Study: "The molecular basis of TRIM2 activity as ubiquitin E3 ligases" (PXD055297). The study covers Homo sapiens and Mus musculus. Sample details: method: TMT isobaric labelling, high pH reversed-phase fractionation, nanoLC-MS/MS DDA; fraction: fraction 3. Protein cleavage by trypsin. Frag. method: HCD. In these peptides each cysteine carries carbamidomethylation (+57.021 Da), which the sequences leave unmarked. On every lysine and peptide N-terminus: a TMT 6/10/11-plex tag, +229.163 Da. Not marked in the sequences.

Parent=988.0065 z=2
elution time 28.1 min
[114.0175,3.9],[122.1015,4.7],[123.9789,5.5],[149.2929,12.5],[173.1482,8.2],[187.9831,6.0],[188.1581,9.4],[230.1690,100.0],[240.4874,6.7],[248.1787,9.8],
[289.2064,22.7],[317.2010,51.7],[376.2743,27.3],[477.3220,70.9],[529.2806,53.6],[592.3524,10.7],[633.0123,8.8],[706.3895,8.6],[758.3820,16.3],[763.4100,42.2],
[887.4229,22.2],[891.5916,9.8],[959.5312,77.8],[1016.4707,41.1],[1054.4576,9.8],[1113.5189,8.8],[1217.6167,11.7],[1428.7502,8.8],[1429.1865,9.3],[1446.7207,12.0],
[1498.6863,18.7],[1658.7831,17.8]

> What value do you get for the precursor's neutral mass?
The neutral mass is 1973.998 Da, from (m/z − 1.00728) × 2.

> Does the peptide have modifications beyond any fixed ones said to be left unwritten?
No modifications to list.

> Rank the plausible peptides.
SPDTQEEPVGNDTK
Posterior probability: 0.99
Also possible: none

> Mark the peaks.
y1: 376.2743
y2: 477.3220
y3: 592.3524
y4: 706.3895
y5: 763.4100
y7: 959.5312
y9: 1217.6167
y11: 1446.7207
y13: 1658.7831
b1: 317.2010
b3: 529.2806
b5: 758.3820
b6: 887.4229
b7: 1016.4707
b8: 1113.5189
b12: 1498.6863
a1: 289.2064
cleaved tag: 230.1690

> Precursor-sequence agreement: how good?
Calculation gives m/z 988.0047, hence an error of +1.9 ppm.

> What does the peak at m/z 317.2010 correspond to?
Assignment for m/z 317.2010: b1, i.e. the first residue (S), charge 1+.

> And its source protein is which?
Nucleolar GTP-binding protein 2 (Gnl2, Q99LH1, Mus musculus), residues 581 to 594.

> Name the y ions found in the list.
y1, y2, y3, y4, y5, y7, y9, y11 and y13.